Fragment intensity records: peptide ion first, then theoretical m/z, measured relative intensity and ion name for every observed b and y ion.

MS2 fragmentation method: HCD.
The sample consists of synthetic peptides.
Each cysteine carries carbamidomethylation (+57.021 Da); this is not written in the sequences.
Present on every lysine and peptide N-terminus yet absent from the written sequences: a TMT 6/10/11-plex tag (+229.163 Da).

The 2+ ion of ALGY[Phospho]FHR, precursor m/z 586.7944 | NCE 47
175.12 100 y1
301.21 45 b1
312.18 14 y2
414.29 24 b2
459.25 5 y3
471.31 53 b3
702.28 2 y4
714.34 26 b4
759.30 5 y5
861.41 4 b5
872.38 3 y6

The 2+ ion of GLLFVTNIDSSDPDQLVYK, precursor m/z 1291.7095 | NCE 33
287.19 10 b1
376.28 46 y1
400.28 37 b2
513.36 59 b3
539.34 74 y2
638.41 31 y3
660.43 75 b4
751.49 14 y4
759.50 64 b5
860.54 28 b6
879.55 39 y5
974.59 26 b7
994.58 2 y6
1087.67 21 b8
1091.63 100 y7
1202.70 29 b9
1206.66 6 y8
1289.73 5 b10
1293.69 5 y9
1376.76 4 b11
1380.72 16 y10
1491.79 31 b12
1495.75 9 y11
1608.83 3 y12
1703.87 4 b14
1722.87 2 y13
1823.92 4 y14

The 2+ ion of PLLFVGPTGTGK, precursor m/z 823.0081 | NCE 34
327.22 2 b1
376.28 11 y1
433.30 16 y2
440.31 52 b2
534.34 7 y3
553.39 74 b3
591.37 13 y4
692.41 4 y5
700.46 72 b4
789.47 41 y6
799.53 57 b5
846.49 100 y7
856.55 23 b6
945.56 33 y8
1092.63 26 y9
1205.71 9 y10
1212.72 2 b10
1269.74 1 b11
1318.79 2 y11

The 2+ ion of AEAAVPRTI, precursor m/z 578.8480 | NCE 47
132.10 4 y1
233.15 8 y2
301.21 21 b1
430.25 38 b2
462.78 5 b7++
486.30 21 y4
501.29 70 b3
572.32 100 b4
585.37 3 y5
656.41 3 y6
671.39 22 b5
727.45 9 y7
856.49 3 y8

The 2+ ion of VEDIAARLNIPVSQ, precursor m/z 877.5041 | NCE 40
147.08 25 y1
234.11 54 y2
329.24 43 b1
430.23 28 y4
458.28 22 b2
492.79 12 b7++
573.31 100 b3
606.35 19 b9++
686.39 41 b4
711.42 11 b11++
757.43 45 b5
804.47 16 b13++
828.47 19 b6
997.58 10 y9
1068.62 20 y10
1181.70 56 y11
1296.73 30 y12
1425.77 14 y13

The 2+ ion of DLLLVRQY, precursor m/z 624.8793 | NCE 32
182.08 6 y1
310.14 8 y2
345.20 45 b1
458.28 26 b2
466.24 9 y3
470.31 98 b6++
534.34 36 b7++
565.31 10 y4
571.37 61 b3
678.39 18 y5
684.45 100 b4
783.52 51 b5
791.48 26 y6
904.56 73 y7
939.62 3 b6

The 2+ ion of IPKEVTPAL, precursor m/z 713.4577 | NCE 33
203.14 3 y2
300.19 37 y3
343.25 87 b1
401.24 8 y4
463.81 22 b4++
513.34 35 b5++
563.87 100 b6++
612.39 4 b7++
647.91 34 b8++
926.61 4 b4
1025.68 6 b5
1083.66 44 y8
1126.72 13 b6

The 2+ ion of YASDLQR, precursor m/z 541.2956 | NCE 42
175.12 59 y1
303.18 5 y2
393.23 18 b1
416.26 60 y3
464.27 12 b2
531.29 3 y4
551.30 8 b3
618.32 5 y5
666.33 100 b4
689.36 11 y6
779.41 13 b5
907.47 7 b6

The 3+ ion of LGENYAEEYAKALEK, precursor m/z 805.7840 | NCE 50
343.25 72 b1
376.28 75 y1
400.28 50 b2
505.32 24 y2
529.32 70 b3
618.40 16 y3
643.36 100 b4
689.44 21 y4
806.42 42 b5
877.46 26 b6
1006.50 23 b7
1135.55 17 b8
1298.61 4 b9
1369.65 2 b10

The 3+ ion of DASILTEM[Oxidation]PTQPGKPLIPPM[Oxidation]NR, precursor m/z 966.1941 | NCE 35
175.12 26 y1
289.16 11 y2
345.20 45 b1
372.20 2 y6++
416.23 38 b2
503.27 75 b3
533.25 8 y4
616.35 98 b4
630.30 85 y5
729.43 100 b5
732.93 23 y11++
743.39 6 y6
796.96 4 y12++
830.48 45 b6
847.48 4 y13++
896.01 11 y14++
953.52 38 y8
959.52 87 b7
972.53 13 b14++
1021.06 9 b15++
1077.60 17 b16++
1084.57 4 y17++
1106.56 26 b8
1134.14 9 b17++
1361.73 4 b21++
1432.72 4 b11
1464.86 11 y11